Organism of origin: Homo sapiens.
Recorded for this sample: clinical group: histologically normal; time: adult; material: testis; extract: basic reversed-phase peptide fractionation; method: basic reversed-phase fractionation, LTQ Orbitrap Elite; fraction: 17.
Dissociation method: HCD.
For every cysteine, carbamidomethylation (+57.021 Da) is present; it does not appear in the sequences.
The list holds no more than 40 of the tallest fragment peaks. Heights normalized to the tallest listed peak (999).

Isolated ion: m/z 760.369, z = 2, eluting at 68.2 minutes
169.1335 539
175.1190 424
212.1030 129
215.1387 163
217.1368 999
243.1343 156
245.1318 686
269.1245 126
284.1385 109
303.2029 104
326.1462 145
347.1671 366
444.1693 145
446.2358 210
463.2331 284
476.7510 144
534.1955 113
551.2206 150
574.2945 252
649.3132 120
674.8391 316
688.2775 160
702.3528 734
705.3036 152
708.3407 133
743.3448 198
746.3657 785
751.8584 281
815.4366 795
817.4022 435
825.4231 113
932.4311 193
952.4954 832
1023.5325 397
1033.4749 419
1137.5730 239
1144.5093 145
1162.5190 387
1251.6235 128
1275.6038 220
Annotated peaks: y1 at 175.1190; y3 at 347.1671; y4 at 446.2358; y5 at 574.2945; y6 at 702.3528; y7 at 815.4366; y8 at 952.4954; y8^2 at 476.7510; y9 at 1023.5325; y10 at 1137.5730; y11 at 1251.6235; y12^2 at 674.8391; b3 at 269.1245; b7 at 705.3036; b6-17 at 551.2206; b7-17 at 688.2775; prec-17^2 at 751.8584; PN internal at 212.1030; PNN internal at 326.1462
Top hit: NGPNNAHIQQVGDR, 0.99
Modifications: none
Molecular formula: C61H98N24O22
Monoisotopic mass: 1518.7288 Da
Bond coverage: 11 of 13
Neutral mass: 1518.723 Da
Order not shown by the fragments: N1-G2, G12-D13